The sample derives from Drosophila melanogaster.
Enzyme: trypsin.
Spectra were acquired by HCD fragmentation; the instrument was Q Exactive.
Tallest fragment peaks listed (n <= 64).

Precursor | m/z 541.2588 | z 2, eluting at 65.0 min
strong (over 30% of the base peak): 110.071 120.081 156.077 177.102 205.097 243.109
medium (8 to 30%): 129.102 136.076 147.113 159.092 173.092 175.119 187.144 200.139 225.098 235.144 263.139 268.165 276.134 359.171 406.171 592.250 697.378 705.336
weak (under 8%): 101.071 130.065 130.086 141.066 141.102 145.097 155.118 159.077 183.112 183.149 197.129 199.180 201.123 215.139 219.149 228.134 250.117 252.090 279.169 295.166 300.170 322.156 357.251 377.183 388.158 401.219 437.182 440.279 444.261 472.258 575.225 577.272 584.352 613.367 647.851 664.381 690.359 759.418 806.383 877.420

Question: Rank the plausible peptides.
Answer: GFATLWYSH
ID confidence: 0.99

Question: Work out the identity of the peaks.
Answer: 156.077 [y1]; 243.109 [y2]; 406.171 [y3]; 592.250 [y4]; 705.336 [y5]; 806.383 [y6]; 877.420 [y7]; 205.097 [b2]; 276.134 [b3]; 377.183 [b4]; 225.098 [y2-H2O]; 388.158 [y3-H2O]; 359.171 [b4-H2O]; 472.258 [b5-H2O]; 177.102 [a2]; 145.097 [AT-CO internal]; 173.092 [AT internal]; 187.144 [TL-CO internal]; 197.129 [TL-H2O internal]; 215.139 [TL internal]; 300.170 [LW internal]; 401.219 [TLW internal]; 437.182 [WYS internal]; 110.071 [imm(H)]; 120.081 [imm(F)]; 136.076 [imm(Y)]; 159.092 [imm(W)]

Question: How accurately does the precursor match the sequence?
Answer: Calculated m/z 541.2587 implies an error of +0.2 ppm.

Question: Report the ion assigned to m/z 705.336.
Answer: Assignment for m/z 705.336: y5, i.e. the last 5 residues (LWYSH), charge 1+.

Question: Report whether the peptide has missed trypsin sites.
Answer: No site was missed.